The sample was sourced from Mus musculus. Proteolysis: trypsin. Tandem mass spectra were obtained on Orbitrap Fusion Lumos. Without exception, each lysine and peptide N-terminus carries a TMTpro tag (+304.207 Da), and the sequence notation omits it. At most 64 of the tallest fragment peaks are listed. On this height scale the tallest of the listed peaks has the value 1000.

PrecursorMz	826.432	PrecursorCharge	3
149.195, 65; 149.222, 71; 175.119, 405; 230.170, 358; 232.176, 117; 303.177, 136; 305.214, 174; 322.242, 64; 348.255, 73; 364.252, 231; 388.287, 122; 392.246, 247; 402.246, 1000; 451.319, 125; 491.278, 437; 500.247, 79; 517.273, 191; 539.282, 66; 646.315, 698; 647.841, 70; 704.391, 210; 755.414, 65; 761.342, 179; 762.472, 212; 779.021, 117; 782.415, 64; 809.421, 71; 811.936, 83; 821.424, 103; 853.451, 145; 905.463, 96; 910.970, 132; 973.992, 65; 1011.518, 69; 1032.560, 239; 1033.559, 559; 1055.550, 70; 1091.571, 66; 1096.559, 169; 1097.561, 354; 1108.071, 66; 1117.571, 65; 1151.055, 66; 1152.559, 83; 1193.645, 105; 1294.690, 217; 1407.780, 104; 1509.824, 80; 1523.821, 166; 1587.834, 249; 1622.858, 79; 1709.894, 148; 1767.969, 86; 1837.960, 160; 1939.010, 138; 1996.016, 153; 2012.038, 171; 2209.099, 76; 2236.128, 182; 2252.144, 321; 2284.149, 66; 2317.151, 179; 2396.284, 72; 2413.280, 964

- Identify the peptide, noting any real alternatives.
  SM[Oxidation]TQSNTLTKDEDVQR
Estimated confidence: near certain

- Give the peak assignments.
  175.12 (y1); 303.18 (y2); 305.21 (whole tag); 364.25 (a1); 392.25 (b1); 402.25 (y3); 500.25 (y4-NH3); 517.27 (y4); 539.28 (b2); 646.32 (y5); 704.39 (y9^2); 761.34 (y6); 762.47 (int. LTKD); 811.94 (y11^2); 905.46 (b6-CH4SO); 910.97 (y13-NH3^2); 1193.65 (y7); 1294.69 (y8); 1407.78 (y9); 1622.86 (y11); 1709.89 (y12); 1767.97 (b11-CH4SO); 1837.96 (y13); 1939.01 (y14); 2012.04 (b13-CH4SO)

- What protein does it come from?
  Serine/threonine-protein kinase MRCK beta (Cdc42bpb, Q7TT50), residues 417 to 432.

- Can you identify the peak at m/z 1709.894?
  m/z 1709.894 corresponds to y12, i.e. the last 12 residues (SNTLTKDEDVQR), charge 1+.

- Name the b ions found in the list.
  b1 and b2.